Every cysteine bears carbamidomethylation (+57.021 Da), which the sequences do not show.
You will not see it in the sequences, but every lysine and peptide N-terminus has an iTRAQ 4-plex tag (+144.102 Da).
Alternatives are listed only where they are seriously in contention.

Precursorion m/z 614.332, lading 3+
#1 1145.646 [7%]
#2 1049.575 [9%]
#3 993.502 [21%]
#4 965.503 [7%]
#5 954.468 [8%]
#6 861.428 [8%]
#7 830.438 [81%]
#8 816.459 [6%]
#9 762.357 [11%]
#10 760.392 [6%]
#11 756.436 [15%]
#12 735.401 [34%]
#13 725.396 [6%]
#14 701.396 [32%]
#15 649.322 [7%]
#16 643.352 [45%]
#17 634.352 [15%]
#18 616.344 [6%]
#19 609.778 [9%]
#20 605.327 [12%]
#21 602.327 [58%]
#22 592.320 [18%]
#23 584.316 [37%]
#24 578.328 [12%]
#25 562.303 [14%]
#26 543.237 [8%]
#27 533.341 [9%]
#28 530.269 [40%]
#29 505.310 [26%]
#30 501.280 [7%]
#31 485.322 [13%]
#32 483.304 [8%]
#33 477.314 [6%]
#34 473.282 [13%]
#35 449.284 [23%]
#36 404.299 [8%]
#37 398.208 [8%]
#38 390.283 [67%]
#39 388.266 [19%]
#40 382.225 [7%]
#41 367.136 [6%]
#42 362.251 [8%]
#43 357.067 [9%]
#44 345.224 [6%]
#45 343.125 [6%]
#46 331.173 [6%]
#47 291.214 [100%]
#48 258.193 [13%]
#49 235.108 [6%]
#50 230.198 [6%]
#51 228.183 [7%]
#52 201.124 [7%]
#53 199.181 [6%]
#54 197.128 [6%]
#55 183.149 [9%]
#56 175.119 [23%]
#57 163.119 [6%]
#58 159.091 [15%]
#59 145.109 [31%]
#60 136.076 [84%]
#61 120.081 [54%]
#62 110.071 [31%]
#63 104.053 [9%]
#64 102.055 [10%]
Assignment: LSQEVEYLTEDVK, very strong, 99%
Formula: C76[13C]6H133N17[15N]2O28 | Calculated monoisotopic mass: 1839.9709 Da | Explained intensity: 53% | Bonds covered: 12 of 12 | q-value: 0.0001 | From protein: Nucleoprotein TPR (Tpr, F6ZDS4) | Precursor neutral mass: 1839.974 Da | Residues whose order the peaks leave open: none
Peak labels: {"imm. E": 102.06, "imm. Y": 136.08, "intact tag": 145.11, "a(1)": 230.20, "b(1)": 258.19, "y(1)": 291.21, "b(2)": 345.22, "y(2)": 390.28, "b(3)": 473.28, "y(3)": 505.31, "b(4)-H2O": 584.32, "b(4)": 602.33, "y(4)-H2O": 616.34, "y(4)": 634.35, "b(5)": 701.40, "y(5)": 735.40, "b(6)": 830.44, "a(7)": 965.50, "b(7)": 993.50}

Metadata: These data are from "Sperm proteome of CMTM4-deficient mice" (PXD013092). The sample was obtained from Mus musculus. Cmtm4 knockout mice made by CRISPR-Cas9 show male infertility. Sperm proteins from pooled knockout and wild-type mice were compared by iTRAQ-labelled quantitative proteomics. Experimental condition: material: sperm; itraq mix: Cmtm4 knockout and wild type. Digestion of the proteins employed trypsin. MS/MS acquired on Q Exactive.